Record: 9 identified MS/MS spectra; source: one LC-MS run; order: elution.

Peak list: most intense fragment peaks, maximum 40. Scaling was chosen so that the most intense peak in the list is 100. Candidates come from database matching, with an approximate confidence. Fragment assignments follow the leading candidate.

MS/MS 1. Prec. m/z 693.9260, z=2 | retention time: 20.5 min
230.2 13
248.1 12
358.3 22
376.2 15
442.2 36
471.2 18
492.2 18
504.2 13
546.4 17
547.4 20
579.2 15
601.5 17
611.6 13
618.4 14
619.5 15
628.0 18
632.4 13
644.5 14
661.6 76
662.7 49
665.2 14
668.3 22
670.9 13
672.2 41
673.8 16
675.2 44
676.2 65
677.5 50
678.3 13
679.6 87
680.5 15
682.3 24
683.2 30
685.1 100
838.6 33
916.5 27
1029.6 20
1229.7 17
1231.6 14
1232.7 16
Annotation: 376.2 = y1 | 504.2 = y2 | 916.5 = y7 | 1029.6 = y8 | 471.2 = b2 | 442.2 = b7++ | 358.3 = b1 or y1-H2O | 685.1 = prec-H2O++
Candidate sequences:
* (+229.16)-QIGGGK(+42.01)AQK(+229.16): very likely, 90%
Elemental formula: C55[13C]8H109N15[15N]2O17
Precursor error: -1.6 ppm
From protein: Protein PRRC2C (PRRC2C, Q9Y520)
Position in protein: 2833-2841
Order not shown by the fragments: G3-A7

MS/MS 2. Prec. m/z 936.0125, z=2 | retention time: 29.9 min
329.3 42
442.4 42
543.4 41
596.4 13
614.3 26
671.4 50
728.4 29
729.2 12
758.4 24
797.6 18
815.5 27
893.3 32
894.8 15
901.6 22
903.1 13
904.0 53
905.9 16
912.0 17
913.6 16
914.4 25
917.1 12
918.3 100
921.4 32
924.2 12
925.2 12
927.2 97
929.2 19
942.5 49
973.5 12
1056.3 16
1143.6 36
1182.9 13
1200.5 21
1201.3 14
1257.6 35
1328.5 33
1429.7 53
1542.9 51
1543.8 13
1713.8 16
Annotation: 671.4 = y6 | 758.4 = y7 | 942.5 = y9 | 1143.6 = y11 | 1257.6 = y12 | 1328.5 = y13 | 1429.7 = y14 | 1542.9 = y15 | 329.3 = b1 | 442.4 = b2 | 543.4 = b3 | 614.3 = b4 | 728.4 = b5 | 815.5 = b6 | 1200.5 = b10 | 596.4 = b4-H2O | 797.6 = b6-H2O | 901.6 = a7 | 927.2 = prec-H2O++ | 729.2 = b5 M+1 | 1543.8 = y15 M+1
Candidate sequences:
* (+229.16)-VLTANSNPSSPSAAK(+42.01)R: near certain, 99%
Elemental formula: C76[13C]4H136N23[15N]O27
Precursor error: -0.4 ppm
From protein: MRG/MORF4L-binding protein (MRGBP, Q9NV56)
Position in protein: 186-201
Order not shown by the fragments: P8-S9, P11-R16

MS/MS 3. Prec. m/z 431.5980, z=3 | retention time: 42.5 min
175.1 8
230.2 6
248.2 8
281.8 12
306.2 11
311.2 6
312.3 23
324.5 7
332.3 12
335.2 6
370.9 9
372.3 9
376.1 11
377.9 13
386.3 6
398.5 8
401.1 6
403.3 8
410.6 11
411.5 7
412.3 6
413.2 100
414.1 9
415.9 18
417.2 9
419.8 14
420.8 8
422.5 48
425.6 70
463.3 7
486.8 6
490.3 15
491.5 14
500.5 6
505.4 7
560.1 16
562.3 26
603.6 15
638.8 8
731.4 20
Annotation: 175.1 = y1 | 312.3 = y2 | 562.3 = y4 | 281.8 = y4++ | 490.3 = b2 | 731.4 = b4 | 560.1 = b7++ | 425.6 = prec-H2O+++
Candidate sequences:
* (+229.16)-LFLQHIHR: near certain, 99%
Elemental formula: C58[13C]4H98N17[15N]O12
Precursor error: +0.4 ppm
From protein: Rho GTPase-activating protein 35 (ARHGAP35, Q9NRY4)
Position in protein: 320-327
Order not shown by the fragments: L1-F2, L3-Q4, H5-I6

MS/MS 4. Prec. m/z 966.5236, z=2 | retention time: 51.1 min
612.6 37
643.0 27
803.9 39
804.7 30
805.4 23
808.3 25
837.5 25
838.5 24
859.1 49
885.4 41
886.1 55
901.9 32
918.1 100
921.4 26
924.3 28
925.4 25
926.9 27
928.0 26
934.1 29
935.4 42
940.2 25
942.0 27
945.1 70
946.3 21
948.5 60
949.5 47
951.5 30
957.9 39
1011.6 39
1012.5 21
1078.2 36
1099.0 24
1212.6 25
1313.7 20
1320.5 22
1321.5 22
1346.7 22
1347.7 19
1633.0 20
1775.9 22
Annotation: 612.6 = y5 | 837.5 = y7 | 924.3 = y8 | 1011.6 = y9 | 808.3 = b6 | 921.4 = b7 | 1320.5 = b11 | 957.9 = prec-H2O++ | 1012.5 = y9 M+1 | 1321.5 = b11 M+1
Candidate sequences:
* (+229.16)-AMSTTSISSPQPGK(+42.01)LR: very likely, 90%
Elemental formula: C79[13C]4H143N22[15N]O27S
Precursor error: -1.2 ppm
From protein: Drebrin-like protein (DBNL, Q9UJU6)
Position in protein: 267-282
Order not shown by the fragments: A1-S6, P10-Q11, P12-R16

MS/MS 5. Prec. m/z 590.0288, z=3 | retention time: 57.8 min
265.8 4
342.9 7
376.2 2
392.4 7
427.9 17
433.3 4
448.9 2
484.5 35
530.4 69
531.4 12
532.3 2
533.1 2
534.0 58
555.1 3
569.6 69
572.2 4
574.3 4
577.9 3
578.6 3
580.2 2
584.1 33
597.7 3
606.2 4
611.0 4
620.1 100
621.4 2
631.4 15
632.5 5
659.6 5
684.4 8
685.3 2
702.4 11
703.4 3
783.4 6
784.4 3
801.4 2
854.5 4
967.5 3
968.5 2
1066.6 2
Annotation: 376.2 = y1 | 433.3 = y2 | 530.4 = y3 | 265.8 = y3++ | 631.4 = y4 | 702.4 = y5 | 801.4 = y6 | 578.6 = y9++ | 854.5 = b7 | 427.9 = b7++ | 967.5 = b8 | 484.5 = b8++ | 1066.6 = b9 | 534.0 = b9++ | 569.6 = b10++ | 620.1 = b11++ | 684.4 = y5-H2O | 584.1 = prec-H2O+++ | 531.4 = y3 M+1 | 632.5 = y4 M+1 | 703.4 = y5 M+1 | 968.5 = b8 M+1
Candidate sequences:
* (+229.16)-GATPGK(+42.01)ALVATPGK(+229.16): near certain, 99%
Elemental formula: C74[13C]8H140N18[15N]2O22
Precursor error: -0.8 ppm
From protein: Nucleolin (NCL, P19338)
Position in protein: 111-124
Order not shown by the fragments: G1-G5, K6-A7

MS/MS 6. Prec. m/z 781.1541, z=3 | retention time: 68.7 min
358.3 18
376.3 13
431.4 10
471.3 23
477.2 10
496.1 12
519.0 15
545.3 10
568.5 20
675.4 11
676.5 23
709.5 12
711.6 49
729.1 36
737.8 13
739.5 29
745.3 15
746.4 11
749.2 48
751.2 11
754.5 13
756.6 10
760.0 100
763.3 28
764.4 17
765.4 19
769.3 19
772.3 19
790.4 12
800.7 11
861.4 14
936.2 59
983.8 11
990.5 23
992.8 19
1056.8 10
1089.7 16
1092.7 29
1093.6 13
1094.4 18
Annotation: 376.3 = y1 | 790.4 = y3 | 431.4 = y4++ | 990.5 = y5 | 1089.7 = y6 | 936.2 = y13++ | 992.8 = y14++ | 358.3 = b1 | 471.3 = b2 | 477.2 = b6++ | 676.5 = b10++ | 765.4 = b5-H2O | 519.0 = b7-H2O++ | 983.8 = b14++ or y14-H2O++
Candidate sequences:
* (+229.16)-QLPSQK(+42.01)TVVVEAGK(+229.16)K(+229.16): near certain, 99%
Elemental formula: C97[13C]12H188N23[15N]3O29
Precursor error: +2.4 ppm
From protein: TOX high mobility group box family member 4 (TOX4, O94842)
Position in protein: 194-208
Order not shown by the fragments: P3-K6, T7-V9, G13-K14

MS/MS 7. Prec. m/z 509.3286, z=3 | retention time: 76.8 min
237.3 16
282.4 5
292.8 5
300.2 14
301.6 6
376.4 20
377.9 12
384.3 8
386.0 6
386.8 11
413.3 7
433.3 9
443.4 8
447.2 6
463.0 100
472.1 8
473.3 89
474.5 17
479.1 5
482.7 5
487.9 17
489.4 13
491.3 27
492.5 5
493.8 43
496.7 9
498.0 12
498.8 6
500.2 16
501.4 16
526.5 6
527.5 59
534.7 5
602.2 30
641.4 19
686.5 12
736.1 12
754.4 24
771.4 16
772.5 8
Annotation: 473.3 = y2 | 237.3 = y2++ | 602.2 = y3 | 301.6 = y3++ | 386.8 = y4++ | 443.4 = y5++ | 641.4 = b4 | 754.4 = b5 | 463.0 = b6++ | 527.5 = b7++ | 376.4 = y1 or y7+++ | 377.9 = b5++ or y4-H2O++ | 500.2 = a3 or y6++
Candidate sequences:
* (+229.16)-VAQILK(+42.01)EPK(+229.16): near certain, 99%
Elemental formula: C65[13C]8H126N14[15N]2O18
Precursor error: -0.4 ppm
From protein: ATP synthase peripheral stalk subunit OSCP, mitochondrial (ATP5PO, P48047)
Position in protein: 65-73
Order not shown by the fragments: V1-I4, P8-K9

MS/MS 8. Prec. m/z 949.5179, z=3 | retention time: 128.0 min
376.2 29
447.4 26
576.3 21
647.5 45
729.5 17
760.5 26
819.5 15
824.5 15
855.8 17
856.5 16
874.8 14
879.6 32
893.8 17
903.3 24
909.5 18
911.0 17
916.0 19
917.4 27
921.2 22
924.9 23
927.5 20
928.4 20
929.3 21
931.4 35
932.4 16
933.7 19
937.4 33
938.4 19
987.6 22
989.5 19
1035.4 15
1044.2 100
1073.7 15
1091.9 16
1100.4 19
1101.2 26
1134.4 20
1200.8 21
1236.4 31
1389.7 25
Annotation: 376.2 = y1 | 447.4 = y2 | 576.3 = y3 | 647.5 = y4 | 760.5 = y5 | 987.6 = y7 | 989.5 = b7 | 1389.7 = b10 | 1044.2 = b17++ | 1100.4 = b18++ | 1200.8 = b20++ | 1236.4 = b21++ | 856.5 = y6-NH3 | 729.5 = y12++ or y18+++
Candidate sequences:
* (+229.16)-NGFIQSLK(+42.01)DDPSQSANLLAEAK(+229.16): very likely, 90%
Elemental formula: C119[13C]8H206N30[15N]2O41
Precursor error: +3.2 ppm
From protein: Immunoglobulin G-binding protein A (spa, P38507)
Order not shown by the fragments: N1-L7, K8-D10, P11-A15, N16-L17

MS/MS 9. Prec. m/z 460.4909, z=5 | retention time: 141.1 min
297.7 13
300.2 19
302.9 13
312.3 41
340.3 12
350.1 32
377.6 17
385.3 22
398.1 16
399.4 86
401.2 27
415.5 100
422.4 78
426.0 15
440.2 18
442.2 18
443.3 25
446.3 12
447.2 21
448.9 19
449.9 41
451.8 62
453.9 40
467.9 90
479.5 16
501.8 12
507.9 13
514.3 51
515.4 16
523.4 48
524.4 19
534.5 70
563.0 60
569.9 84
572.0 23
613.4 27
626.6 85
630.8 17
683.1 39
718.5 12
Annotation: 401.2 = y3 | 514.3 = y4 | 613.4 = y5 | 569.9 = y9++ | 626.6 = y10++ | 683.1 = y11++ | 399.4 = b3++ | 467.9 = b4++ | 718.5 = b8++ | 479.5 = b8+++ | 563.0 = b10+++ | 515.4 = y4 M+1
Candidate sequences:
* (+229.16)-K(+229.16)PLHLLDC(+57.02)IHVLLIR: very likely, 95%
Elemental formula: C101[13C]8H186N26[15N]2O23S
Precursor error: +0.2 ppm
From protein: Nuclear pore complex protein Nup155 (NUP155, O75694)
Position in protein: 1319-1333
Order not shown by the fragments: K1-L3, D7-C8, I9-H10, L13-R15

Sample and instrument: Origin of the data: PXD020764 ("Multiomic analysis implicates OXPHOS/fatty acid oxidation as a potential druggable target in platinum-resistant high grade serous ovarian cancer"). Sample from Homo sapiens. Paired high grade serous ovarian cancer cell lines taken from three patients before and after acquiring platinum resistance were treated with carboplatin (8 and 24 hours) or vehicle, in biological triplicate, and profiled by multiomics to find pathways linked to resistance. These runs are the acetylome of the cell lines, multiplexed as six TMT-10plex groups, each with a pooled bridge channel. Experimental condition: material: cells; health: high grade serous ovarian cancer; extract: acetyl-lysine peptide enrichment (acetylome); multiplexed conditions: cell line pairs (platinum-sensitive and resistant), carboplatin 8 h, 24 h or vehicle, plus bridge channel. Digestion was done with trypsin. Instrument: Orbitrap Fusion (fragmentation by CID). Fragments were measured at unit resolution, so match them within 0.5 m/z.